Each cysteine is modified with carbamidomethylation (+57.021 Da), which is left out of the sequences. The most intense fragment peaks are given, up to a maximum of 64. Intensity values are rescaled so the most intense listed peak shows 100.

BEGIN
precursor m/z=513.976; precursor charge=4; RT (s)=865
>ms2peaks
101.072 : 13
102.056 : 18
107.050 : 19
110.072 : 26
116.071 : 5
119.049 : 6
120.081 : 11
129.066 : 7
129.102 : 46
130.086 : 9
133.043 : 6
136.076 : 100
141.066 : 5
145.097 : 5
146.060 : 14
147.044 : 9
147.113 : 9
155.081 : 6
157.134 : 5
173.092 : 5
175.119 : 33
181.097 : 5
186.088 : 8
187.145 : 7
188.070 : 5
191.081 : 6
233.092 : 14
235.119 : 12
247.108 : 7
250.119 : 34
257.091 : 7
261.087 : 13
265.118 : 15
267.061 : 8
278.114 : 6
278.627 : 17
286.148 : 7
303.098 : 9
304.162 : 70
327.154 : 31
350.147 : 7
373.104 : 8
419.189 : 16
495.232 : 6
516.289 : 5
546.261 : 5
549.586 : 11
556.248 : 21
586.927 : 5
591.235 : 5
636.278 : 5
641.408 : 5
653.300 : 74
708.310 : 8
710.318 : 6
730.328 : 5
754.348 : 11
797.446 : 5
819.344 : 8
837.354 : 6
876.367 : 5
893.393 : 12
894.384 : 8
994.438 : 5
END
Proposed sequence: NYEYCRLDGQTPHDER, 0.99
Molecular formula: C85H125N27O31S | Theoretical neutral mass: 2051.8756 Da | Explained intensity: 61% | Bond coverage: 9 of 15 | Protein: SWI/SNF-related matrix-associated actin-dependent regulator of chromatin subfamily A member 5 (SMARCA5, O60264) | Position in protein: 523-538 | Protein's organism: Homo sapiens | Residues whose order the peaks leave open: N1-Y2, C5-Q10
Peak annotations: 175.119 is y1 | 304.162 is y2 | 419.189 is y3 | 556.248 is y4 | 278.627 is y4++ | 186.088 is y4+++ | 653.300 is y5 | 327.154 is y5++ | 754.348 is y6 | 495.232 is y12+++ | 549.586 is y13+++ | 278.114 is b2 | 286.148 is y2-H2O | 636.278 is y5-NH3 | 261.087 is b2-NH3 | 250.119 is a2 | 235.119 is PH internal | 350.147 is PHD internal | 101.072 is immonium Q | 102.056 is immonium E | 110.072 is immonium H | 133.043 is immonium C(cam) | 136.076 is immonium Y

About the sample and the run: Taxon: Homo sapiens. Conditions of this sample: material: peripheral blood mononuclear cells; treatment: untreated control; extract: nuclear proteins; method: Q Exactive LC-MS/MS. Protein cleavage by trypsin. Peptide fragmentation: HCD.